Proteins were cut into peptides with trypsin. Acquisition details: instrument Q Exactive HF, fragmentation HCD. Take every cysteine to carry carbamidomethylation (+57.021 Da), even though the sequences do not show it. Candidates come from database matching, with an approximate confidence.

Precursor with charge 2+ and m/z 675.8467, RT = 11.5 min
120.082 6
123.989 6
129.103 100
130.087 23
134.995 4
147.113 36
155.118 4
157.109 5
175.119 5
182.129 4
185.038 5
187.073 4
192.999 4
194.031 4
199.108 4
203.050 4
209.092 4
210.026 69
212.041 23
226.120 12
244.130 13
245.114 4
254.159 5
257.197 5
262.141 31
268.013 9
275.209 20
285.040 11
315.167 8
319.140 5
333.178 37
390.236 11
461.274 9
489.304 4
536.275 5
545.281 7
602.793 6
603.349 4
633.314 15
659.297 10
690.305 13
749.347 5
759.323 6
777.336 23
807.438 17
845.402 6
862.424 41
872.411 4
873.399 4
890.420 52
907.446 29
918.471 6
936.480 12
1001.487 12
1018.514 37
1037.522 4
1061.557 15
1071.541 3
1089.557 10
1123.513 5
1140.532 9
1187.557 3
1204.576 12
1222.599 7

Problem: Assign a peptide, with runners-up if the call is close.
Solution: RPCFESLKADK [0.99]

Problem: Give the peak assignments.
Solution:
| m/z | ion |
|---|---|
| 129.103 | y1-H2O |
| 890.420 | b7 |
| 862.424 | a7 |
| 333.178 | y3 |
| 1018.514 | b8 |
| 147.113 | y1 |
| 262.141 | y2 |
| 777.336 | b6 |
| 130.087 | y1-NH3 |
| 1061.557 | a9 |
| 690.305 | b5 |
| 244.130 | y2-H2O |
| 1204.576 | b10 |
| 1001.487 | b8-NH3 |
| 1089.557 | b9 |
| 461.274 | y4 |
| 315.167 | y3-H2O |
| 545.281 | b9²⁺ |
| 759.323 | b6-H2O |
| 120.082 | immonium F |
| 602.793 | b10²⁺ |
| 536.275 | b9-H2O²⁺ |
| 749.347 | a6 |
| 254.159 | b2 |
| 873.399 | b7-NH3 |
| 187.073 | int AD |
| 245.114 | y2-NH3 |
| 872.411 | b7-H2O |
| 1071.541 | b9-H2O |
| 1187.557 | b10-NH3 |

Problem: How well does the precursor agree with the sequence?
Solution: The m/z calculates to 675.8454, so the error is +2.0 ppm.

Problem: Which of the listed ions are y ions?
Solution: y1, y2, y3 and y4.